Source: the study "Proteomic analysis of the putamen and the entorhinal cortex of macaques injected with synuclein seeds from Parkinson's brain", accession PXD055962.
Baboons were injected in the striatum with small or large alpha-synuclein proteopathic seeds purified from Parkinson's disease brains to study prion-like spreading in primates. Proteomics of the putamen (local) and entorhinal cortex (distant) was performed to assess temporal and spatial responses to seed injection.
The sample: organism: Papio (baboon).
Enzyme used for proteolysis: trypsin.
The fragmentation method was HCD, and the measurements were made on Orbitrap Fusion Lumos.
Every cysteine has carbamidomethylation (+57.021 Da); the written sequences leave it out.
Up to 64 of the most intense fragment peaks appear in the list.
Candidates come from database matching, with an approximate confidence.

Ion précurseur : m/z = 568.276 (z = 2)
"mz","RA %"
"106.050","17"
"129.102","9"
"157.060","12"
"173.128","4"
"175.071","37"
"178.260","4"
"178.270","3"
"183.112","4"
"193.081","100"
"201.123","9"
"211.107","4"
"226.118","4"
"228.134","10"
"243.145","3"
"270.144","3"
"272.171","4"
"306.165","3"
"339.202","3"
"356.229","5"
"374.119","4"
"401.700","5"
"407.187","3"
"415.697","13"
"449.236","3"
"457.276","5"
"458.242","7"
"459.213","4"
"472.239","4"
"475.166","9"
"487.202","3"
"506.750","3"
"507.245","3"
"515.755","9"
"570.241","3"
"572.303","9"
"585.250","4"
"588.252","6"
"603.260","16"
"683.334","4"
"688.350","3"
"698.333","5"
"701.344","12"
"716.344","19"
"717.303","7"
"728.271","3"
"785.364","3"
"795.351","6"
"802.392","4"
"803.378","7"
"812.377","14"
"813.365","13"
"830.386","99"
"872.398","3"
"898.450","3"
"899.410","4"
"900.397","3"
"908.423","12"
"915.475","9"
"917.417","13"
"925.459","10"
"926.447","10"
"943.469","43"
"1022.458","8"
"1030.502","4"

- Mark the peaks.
  106.050 -> y1, 173.128 -> int(IS-CO), 175.071 -> y2-H2O, 183.112 -> int(IS-H2O), 193.081 -> y2, 201.123 -> int(IS), 211.107 -> b2-NH3, 228.134 -> b2, 243.145 -> int(NK), 306.165 -> y3, 339.202 -> b3-NH3, 356.229 -> b3, 374.119 -> int(DEE), 407.187 -> b7-NH3(2+), 415.697 -> b7(2+), 457.276 -> b4, 472.239 -> b8(2+), 475.166 -> int(TDEE), 487.202 -> int(DEEI), 506.750 -> b9-H2O(2+), 507.245 -> b9-NH3(2+), 515.755 -> b9(2+), 572.303 -> b5, 683.334 -> b6-H2O, 701.344 -> b6, 802.392 -> a7, 812.377 -> b7-H2O, 813.365 -> b7-NH3, 830.386 -> b7, 908.423 -> y8, 915.475 -> a8, 925.459 -> b8-H2O, 926.447 -> b8-NH3, 943.469 -> b8, 1022.458 -> y9, 1030.502 -> b9

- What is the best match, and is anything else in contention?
  LNKTDEEISS
Est. probability: 0.99

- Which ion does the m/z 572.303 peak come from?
  The peak at m/z 572.303 is b5: the first 5 residues (LNKTD), charge 1+.

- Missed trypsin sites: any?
  After K3; 1 in total.

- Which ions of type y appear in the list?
  y1, y2, y3, y8 and y9.